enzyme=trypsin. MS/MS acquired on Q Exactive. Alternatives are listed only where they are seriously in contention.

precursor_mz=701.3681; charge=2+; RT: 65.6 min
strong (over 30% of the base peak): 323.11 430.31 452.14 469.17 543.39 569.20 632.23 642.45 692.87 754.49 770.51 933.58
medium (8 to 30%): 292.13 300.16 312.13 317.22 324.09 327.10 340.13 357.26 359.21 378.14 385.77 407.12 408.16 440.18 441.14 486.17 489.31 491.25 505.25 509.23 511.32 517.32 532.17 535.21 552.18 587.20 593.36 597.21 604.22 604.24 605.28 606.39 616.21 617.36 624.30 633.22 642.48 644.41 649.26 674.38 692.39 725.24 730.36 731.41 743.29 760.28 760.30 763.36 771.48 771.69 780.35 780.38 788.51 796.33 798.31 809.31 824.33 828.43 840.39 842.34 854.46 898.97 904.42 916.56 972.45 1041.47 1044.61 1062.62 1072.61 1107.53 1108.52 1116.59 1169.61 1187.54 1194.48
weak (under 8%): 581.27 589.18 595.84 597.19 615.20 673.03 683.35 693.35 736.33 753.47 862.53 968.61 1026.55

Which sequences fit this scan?
[Gln->pyro-Glu]-QNNEYQVLLGIK
Est. probability: 90%

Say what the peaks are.
y8 933.58 | y5 543.39 | y6 642.45 | b3-NH3 323.11 | y7 770.51 | b4 469.17 | prec-NH3++ 692.87 | b4-NH3 452.14 | b5 632.23 | y4 430.31 | y3 317.22 | b3 340.13 | b6 760.30 | y9-H2O 1044.61 | y7++ 385.77 | y9 1062.62 | y8-NH3 916.56 | int. YQ 292.13 | b8 972.45 | a3 312.13 | b7-NH3 842.34 | a5 604.24 | b5-NH3 615.20 | y7-NH3 753.47

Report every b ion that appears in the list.
b3, b4, b5, b6 and b8.

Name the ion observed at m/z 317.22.
The peak at m/z 317.22 is assigned to y3, which represents the last 3 residues (GIK), charge 1+.

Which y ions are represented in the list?
y3, y4, y5, y6, y7, y8 and y9.